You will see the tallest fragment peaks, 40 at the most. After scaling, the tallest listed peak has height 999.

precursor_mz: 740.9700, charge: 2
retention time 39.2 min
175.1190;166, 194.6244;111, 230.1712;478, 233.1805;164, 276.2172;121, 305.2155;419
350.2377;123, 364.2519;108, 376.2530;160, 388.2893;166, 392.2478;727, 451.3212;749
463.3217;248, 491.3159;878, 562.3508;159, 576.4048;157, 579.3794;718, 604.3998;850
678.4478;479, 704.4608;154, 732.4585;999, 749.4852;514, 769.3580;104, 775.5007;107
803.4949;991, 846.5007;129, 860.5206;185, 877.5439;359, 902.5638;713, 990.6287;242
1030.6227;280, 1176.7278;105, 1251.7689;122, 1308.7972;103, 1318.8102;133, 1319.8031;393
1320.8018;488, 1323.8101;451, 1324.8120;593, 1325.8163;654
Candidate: (+304.21)-SVLQAVQK(+304.21) (prob. 50%) or (+304.21)-SVIQAVQK(+304.21) (prob. 50%)
Fragment assignments for the leading candidate: 305.2155 intact tag | 364.2519 a1+ | 392.2478 b1+ | 451.3212 y1+ | 463.3217 a2+ | 491.3159 b2+ | 562.3508 y2-NH3+ | 576.4048 a3+ | 579.3794 y2+ | 604.3998 b3+ | 678.4478 y3+ | 704.4608 a4+ | 732.4585 b4+ | 749.4852 y4+ | 775.5007 a5+ | 803.4949 b5+ | 860.5206 y5-NH3+ | 877.5439 y5+ | 902.5638 b6+ | 990.6287 y6+ | 1030.6227 b7+

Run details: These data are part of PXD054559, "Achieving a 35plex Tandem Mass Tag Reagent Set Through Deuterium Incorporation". Material from Homo sapiens was analysed. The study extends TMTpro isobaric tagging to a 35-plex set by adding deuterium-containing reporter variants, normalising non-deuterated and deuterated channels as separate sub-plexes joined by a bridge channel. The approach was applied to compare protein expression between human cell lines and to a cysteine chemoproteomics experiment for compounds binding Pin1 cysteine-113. Recorded for this sample: material: cells. Peptides were produced with trypsin as the protease. Ion dissociation was performed by HCD.